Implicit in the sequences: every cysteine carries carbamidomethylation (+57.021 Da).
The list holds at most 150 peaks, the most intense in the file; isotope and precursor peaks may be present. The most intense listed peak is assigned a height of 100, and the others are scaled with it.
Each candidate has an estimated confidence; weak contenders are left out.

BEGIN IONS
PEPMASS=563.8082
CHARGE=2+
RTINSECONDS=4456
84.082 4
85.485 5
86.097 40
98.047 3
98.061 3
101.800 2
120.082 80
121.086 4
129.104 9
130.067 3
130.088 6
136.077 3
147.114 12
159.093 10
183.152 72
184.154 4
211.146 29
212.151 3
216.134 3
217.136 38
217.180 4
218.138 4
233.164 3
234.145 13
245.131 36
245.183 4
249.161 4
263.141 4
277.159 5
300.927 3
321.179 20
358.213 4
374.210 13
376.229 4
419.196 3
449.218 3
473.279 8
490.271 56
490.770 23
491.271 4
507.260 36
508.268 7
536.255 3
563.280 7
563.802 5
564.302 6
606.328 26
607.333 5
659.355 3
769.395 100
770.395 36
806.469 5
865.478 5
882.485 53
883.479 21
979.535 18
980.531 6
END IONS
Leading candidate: FPIYVWSSK
Reliability: secure, 99%
Mods: none
Theoretical neutral mass: 1125.5859 Da
Error: +14.2 ppm
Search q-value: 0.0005
From protein: Endoplasmin (HSP90B1, P14625)
Protein positions: 277-285
Order not shown by the fragments: none
Fragment ions: 769.395 -> y6 | 120.082 -> immonium F | 183.152 -> int PI-CO | 490.271 -> y8^2 | 882.485 -> y7 | 86.097 -> immonium L/I | 217.136 -> a2 | 245.131 -> b2 | 770.395 -> y6 13C | 507.260 -> y4 | 211.146 -> int PI | 606.328 -> y5 | 490.770 -> y8^2 13C | 321.179 -> y3 | 979.535 -> y8 | 234.145 -> y2 | 374.210 -> int PIY | 147.114 -> y1 | 159.093 -> immonium W | 129.104 -> y1-H2O | 473.279 -> int PIYV | 508.268 -> y4 13C | 564.302 -> p^2 13C | 980.531 -> y8 13C | 130.088 -> y1-NH3 | 563.802 -> p^2 | 277.159 -> int IY | 607.333 -> y5 13C | 358.213 -> b3 | 249.161 -> int IY-CO | 121.086 -> immonium F 13C | 84.082 -> immonium K-NH3 | 263.141 -> int YV | 491.271 -> y8^2 13C2 | 218.138 -> a2 13C | 184.154 -> int PI-CO 13C | 376.229 -> int IYV | 212.151 -> int PI 13C | 536.255 -> int YVWS | 136.077 -> immonium Y | 216.134 -> y2-H2O

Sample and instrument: organism=Homo sapiens. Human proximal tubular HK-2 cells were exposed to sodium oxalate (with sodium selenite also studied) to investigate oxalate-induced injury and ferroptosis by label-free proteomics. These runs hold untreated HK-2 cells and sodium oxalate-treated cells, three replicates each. Experimental condition: strain: HK-2; material: cells; treatment: sodium oxalate. The digestion used trypsin. Fragmentation: HCD; instrument: Q Exactive.